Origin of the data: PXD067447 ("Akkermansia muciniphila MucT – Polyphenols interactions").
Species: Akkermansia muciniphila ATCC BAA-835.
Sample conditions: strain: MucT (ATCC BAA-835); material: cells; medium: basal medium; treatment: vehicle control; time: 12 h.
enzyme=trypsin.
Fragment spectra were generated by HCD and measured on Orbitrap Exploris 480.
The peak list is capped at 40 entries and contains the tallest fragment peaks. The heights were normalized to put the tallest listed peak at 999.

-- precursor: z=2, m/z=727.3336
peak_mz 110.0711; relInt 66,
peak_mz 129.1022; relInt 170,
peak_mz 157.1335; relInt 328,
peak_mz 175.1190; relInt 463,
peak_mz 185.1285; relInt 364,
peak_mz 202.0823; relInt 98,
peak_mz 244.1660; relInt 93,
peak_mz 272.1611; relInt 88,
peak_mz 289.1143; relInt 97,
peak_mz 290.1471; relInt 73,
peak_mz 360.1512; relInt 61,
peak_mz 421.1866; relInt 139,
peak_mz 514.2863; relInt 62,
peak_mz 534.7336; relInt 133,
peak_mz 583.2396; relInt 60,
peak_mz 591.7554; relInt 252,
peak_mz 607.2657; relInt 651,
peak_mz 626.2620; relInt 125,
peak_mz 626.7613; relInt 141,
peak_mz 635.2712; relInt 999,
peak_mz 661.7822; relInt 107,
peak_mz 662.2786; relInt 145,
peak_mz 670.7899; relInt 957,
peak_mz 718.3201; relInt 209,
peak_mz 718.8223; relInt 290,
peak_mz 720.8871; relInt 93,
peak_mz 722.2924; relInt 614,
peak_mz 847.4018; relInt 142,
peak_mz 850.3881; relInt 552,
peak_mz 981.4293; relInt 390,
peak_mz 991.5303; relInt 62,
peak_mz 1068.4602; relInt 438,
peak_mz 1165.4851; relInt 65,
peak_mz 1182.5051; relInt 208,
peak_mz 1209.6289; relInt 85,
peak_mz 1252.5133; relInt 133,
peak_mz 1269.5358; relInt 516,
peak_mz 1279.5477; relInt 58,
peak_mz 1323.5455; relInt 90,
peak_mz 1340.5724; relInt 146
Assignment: IASNSMKDWMDR
Assignment confidence: very high
Mods: none
Matched intensity: 94%
Bond coverage: 11 of 11
From protein: Uncharacterized protein (Amuc_1910, B2UNK8)
Organism: Akkermansia muciniphila
Neutral mass: 1452.653 Da
Marked peaks: 157.1335: a2, 175.1190: y1, 185.1285: b2, 202.0823: int(SN), 244.1660: a3, 272.1611: b3, 289.1143: int(SNS), 290.1471: y2, 360.1512: int(ASNS), 421.1866: y3, 534.7336: y8(2+), 583.2396: y9-NH3(2+), 591.7554: y9(2+), 607.2657: y4, 626.2620: y10-H2O(2+), 626.7613: y10-NH3(2+), 635.2712: y10(2+), 661.7822: y11-H2O(2+), 662.2786: y11-NH3(2+), 670.7899: y11(2+), 718.3201: p-H2O(2+), 718.8223: p-NH3(2+), 722.2924: y5, 847.4018: b8, 850.3881: y6, 981.4293: y7, 1068.4602: y8, 1165.4851: y9-NH3, 1182.5051: y9, 1252.5133: y10-NH3, 1269.5358: y10, 1279.5477: b11, 1323.5455: y11-NH3, 1340.5724: y11